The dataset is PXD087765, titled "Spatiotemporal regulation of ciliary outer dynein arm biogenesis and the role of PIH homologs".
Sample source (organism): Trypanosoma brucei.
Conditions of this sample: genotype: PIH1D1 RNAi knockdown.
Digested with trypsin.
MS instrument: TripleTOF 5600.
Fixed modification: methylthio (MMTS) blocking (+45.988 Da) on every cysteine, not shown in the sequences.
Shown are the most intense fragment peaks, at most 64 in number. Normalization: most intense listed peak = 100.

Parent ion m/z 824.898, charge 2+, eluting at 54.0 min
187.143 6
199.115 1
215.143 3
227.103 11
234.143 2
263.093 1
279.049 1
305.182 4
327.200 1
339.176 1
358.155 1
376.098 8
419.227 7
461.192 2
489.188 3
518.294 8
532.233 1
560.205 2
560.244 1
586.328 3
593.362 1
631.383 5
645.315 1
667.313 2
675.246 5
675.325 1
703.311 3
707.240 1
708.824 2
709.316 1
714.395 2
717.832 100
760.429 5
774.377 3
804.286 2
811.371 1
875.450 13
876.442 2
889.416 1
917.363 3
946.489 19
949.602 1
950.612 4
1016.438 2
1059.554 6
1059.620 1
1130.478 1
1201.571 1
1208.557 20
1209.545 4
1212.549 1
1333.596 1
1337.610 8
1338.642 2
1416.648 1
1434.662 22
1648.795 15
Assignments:
ion	m/z
y2	234.14
y3	305.18
y4	419.23
y5	518.29
y6	631.38
y7	760.43
y8	875.45
y9	946.49
y10	1059.55
y11	1208.56
y12	1337.61
y13	1434.66
y13++	717.83
b2	215.14
b6	703.31
b7	774.38
y13-H2O	1416.65
y13-H2O++	708.82
y13-NH3++	709.32
b11-H2O	1212.55
a2	187.14
a6	675.33
parent	1648.80
int(PE)	227.10
int(CL)	263.09
int(EC)	279.05
int(IVN)	327.20
int(PEC)	376.10
int(LPEC)	489.19
int(PECLAD)	675.25
y8 13C	876.44
y11 13C	1209.55
Possible peptides: {"TLPECLADEIVNASK": "99%"}
Modifications: only the fixed ones
Theoretical neutral mass: 1647.7848 Da
Matched intensity: 88%
Bond coverage: 12 of 14
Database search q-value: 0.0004
Protein match: 40S ribosomal protein S5, putative (Tb11.02.4170, Q385D9)
Species: Trypanosoma brucei
Residues whose order the peaks leave open: T1-L2, S14-K15